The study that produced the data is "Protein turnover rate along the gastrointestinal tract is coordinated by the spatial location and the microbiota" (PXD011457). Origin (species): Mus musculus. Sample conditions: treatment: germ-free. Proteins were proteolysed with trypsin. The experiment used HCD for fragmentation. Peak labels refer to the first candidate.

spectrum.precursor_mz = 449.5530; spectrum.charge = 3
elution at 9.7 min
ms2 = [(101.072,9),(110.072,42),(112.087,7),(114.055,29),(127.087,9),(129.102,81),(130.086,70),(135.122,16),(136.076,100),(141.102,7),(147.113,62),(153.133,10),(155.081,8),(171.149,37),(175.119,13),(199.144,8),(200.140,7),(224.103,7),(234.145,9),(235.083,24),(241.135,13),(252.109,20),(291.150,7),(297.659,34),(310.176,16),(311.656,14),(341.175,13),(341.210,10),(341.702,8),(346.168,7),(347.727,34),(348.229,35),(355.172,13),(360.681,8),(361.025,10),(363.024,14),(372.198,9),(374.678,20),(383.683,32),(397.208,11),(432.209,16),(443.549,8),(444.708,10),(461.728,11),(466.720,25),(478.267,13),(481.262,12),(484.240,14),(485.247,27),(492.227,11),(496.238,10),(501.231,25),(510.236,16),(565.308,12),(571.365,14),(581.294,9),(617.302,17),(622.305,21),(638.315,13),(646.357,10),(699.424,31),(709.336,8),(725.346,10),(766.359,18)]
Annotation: 136.08 imm. Y, 129.10 y1-H2O, 130.09 y1-NH3, 147.11 y1, 110.07 imm. H, 383.68 b7++, 114.06 b1, 485.25 b4, 466.72 b9-H2O++, 622.31 b5, 374.68 b7-H2O++, 766.36 b7, 617.30 y11++, 432.21 b8++, 510.24 b10-H2O++, 310.18 y2, 484.24 y4, 311.66 b5++, 638.32 y6, 355.17 b6++, 397.21 y3, 725.35 y7, 581.29 y5, 127.09 internal GP-CO, 101.07 imm. Q, 372.20 internal SQR, 155.08 internal GP, 709.34 b6, 443.55 parent-H2O+++, 291.15 y5++, 112.09 imm. R-NH3, 346.17 b6-H2O++
Candidate peptides: {"[Acetyl]-ASQRHSGPSSYK": "99%"}
Mass error: -0.2 ppm
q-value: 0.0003
Source protein: Four and a half LIM domains protein 1 (Fhl1, A2AEX8)
Position in protein: 2-13
Organism: Mus musculus
Precursor neutral mass: 1345.637 Da